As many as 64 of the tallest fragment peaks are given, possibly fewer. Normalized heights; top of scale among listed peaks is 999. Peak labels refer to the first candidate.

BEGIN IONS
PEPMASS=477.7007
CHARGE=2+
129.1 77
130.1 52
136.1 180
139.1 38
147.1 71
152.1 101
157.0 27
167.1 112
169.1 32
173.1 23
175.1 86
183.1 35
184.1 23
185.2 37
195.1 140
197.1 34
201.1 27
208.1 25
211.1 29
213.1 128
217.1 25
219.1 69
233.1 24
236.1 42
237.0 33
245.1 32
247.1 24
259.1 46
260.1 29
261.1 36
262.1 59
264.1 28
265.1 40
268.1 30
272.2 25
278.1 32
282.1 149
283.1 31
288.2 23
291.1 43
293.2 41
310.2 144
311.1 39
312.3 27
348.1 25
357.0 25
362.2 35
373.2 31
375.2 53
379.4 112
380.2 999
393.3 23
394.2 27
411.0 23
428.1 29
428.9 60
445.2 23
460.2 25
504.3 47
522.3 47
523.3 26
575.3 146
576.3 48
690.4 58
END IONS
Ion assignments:
- 175.1: y1+
- 262.1: y2+
- 375.2: y3+
- 504.3: y4+
- 575.3: y5+
- 690.4: y6+
- 265.1: b2+
- 380.2: b3+
- 167.1: b2-H3PO4+
- 247.1: b2-H2O+
- 282.1: b3-H3PO4+
- 576.3: y5+ isotope
Matches:
1. S[Phospho]PDAELSR | 99%
Chemical formula: C35H60N11O18P
Calculated mass: 953.3855 Da
Mass error: +1.4 ppm
Intensity explained: 43%
Backbone bonds with an ion: 6 of 7
Protein match: D-aspartate oxidase (Ddo, Q922Z0)
Protein positions: 245-252
Protein's organism: Mus musculus

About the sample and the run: Sample source (organism): Mus musculus. Run on Orbitrap Fusion Lumos. The fragment scans are low resolution (about ±0.5 m/z).